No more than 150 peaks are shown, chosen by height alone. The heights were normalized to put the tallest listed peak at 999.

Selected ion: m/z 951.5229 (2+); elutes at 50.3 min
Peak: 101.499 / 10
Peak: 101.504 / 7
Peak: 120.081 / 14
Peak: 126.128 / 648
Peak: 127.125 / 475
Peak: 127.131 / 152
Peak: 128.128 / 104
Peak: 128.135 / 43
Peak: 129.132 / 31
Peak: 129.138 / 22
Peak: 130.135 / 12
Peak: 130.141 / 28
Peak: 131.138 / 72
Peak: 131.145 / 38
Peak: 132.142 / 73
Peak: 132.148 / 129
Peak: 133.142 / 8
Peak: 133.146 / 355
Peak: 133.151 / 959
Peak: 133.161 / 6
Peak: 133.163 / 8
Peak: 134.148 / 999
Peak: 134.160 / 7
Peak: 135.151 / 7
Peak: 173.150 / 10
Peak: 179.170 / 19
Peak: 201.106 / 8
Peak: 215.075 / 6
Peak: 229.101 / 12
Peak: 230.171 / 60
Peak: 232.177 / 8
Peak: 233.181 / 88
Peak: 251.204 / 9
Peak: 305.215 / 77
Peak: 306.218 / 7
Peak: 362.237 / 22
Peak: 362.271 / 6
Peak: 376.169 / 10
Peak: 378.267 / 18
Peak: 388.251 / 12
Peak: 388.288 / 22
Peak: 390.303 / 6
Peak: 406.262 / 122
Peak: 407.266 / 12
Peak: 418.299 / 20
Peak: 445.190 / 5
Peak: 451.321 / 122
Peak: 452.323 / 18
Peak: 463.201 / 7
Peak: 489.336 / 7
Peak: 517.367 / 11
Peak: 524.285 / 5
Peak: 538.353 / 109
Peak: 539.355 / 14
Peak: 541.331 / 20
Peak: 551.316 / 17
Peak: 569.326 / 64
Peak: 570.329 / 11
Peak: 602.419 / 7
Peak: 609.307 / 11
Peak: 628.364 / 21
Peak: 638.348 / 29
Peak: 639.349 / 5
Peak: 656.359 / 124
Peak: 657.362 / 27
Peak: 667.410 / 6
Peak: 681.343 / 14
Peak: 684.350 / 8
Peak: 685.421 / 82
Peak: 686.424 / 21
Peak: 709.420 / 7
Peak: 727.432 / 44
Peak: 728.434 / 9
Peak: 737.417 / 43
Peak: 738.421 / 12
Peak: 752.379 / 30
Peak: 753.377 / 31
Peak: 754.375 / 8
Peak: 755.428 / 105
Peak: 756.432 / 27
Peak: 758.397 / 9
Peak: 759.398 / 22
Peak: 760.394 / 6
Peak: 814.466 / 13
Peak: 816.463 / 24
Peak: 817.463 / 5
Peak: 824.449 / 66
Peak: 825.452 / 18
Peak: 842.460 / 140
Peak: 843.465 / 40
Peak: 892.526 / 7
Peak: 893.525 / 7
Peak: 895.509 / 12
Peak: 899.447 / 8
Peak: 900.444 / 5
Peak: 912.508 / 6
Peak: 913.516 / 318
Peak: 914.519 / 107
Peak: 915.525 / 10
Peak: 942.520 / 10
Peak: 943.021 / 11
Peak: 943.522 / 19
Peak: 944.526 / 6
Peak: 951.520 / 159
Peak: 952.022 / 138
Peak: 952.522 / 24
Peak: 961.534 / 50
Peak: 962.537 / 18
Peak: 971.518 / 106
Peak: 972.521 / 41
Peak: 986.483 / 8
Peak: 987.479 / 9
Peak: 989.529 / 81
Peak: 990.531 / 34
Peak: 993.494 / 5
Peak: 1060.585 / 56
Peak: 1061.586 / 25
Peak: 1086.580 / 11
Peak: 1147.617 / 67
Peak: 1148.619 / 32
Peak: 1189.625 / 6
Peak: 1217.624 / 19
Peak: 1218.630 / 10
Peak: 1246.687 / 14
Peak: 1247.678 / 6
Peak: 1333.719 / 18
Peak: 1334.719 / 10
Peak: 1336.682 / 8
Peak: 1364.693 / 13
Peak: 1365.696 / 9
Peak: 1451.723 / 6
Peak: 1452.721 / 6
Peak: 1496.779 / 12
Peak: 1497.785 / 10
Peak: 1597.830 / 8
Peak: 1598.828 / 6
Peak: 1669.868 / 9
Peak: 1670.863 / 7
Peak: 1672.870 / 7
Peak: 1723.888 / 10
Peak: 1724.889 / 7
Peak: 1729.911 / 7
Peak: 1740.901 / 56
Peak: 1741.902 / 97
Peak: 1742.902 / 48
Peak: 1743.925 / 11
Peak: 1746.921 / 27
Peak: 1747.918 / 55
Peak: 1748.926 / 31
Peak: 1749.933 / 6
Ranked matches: {"(tmtpro)-TYSVSFPMFSK(tmtpro)": "confident, 99%"}
Elemental formula: C77[13C]14H138N14[15N]4O23S | Monoisotopic mass: 1901.0254 Da | Intensity explained: 88% | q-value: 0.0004 | Source protein: Glutathione peroxidase 7 (GPX7, Q96SL4) | Location: 107-117 | Taxon: Homo sapiens | Measured neutral mass: 1901.031 Da | Order taken from the database: none
Annotated peaks:
134.148  reporter
133.151  reporter
126.128  reporter
127.125  reporter
133.146  reporter
913.516  y_5
951.520  p²⁺
127.131  reporter
842.460  b_5
952.022  p²⁺ 13C
132.148  reporter
656.359  b_3
406.262  b_1
451.321  y_1
538.353  y_2
914.519  y_5 13C
971.518  b_6-H2O
755.428  b_4
128.128  reporter
685.421  y_3
989.529  b_6
305.215  cleaved tag
132.142  reporter
131.138  reporter
1147.617  y_7
824.449  b_5-H2O
569.326  b_2
1060.585  y_6
961.534  a_6
727.432  a_4
737.417  b_4-H2O
128.135  reporter
972.521  b_6-H2O 13C
843.465  b_5 13C
131.145  reporter
990.531  b_6 13C
1148.619  y_7 13C
129.132  reporter
638.348  b_3-H2O
130.141  reporter
756.432  b_4 13C
657.362  b_3 13C
1061.586  y_6 13C
952.522  p²⁺ 13C2
816.463  y_4
129.138  reporter
628.364  a_3
686.424  y_3 13C
541.331  a_2
943.522  p-H2O²⁺ 13C2
1217.624  b_8
825.452  b_5-H2O 13C
452.323  y_1 13C
378.267  a_1
962.537  a_6 13C
1333.719  y_9
551.316  b_2-H2O
539.355  y_2 13C
1246.687  y_8
120.081  imm. F
1364.693  b_9
814.466  a_5
130.135  reporter
1496.779  y_10
229.101  internal-PM
895.509  y_5-H2O
407.266  b_1 13C
738.421  b_4-H2O 13C
1086.580  b_7
943.021  p-H2O²⁺ 13C
570.329  b_2 13C
376.169  internal-FPM
942.520  p-H2O²⁺
915.525  y_5 13C2
1334.719  y_9 13C
1218.630  b_8 13C
1497.785  y_10 13C
1365.696  b_9 13C
728.434  a_4 13C
133.142  reporter
201.106  internal-PM-CO
306.218  cleaved tag 13C
463.201  internal-SFPM
134.160  reporter
135.151  reporter
1451.723  b_10
667.410  y_3-H2O
1189.625  a_8
1452.721  b_10 13C
639.349  b_3-H2O 13C
817.463  y_4 13C

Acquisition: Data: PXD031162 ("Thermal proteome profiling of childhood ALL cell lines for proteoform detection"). Sampled organism(s): Homo sapiens. The sample: material: cells; health: childhood B cell precursor acute lymphoblastic leukemia; extract: soluble protein after heat treatment; fraction: 56. Proteins were subjected to digestion with trypsin. Tandem mass spectra were obtained on Q Exactive HF by means of HCD fragmentation.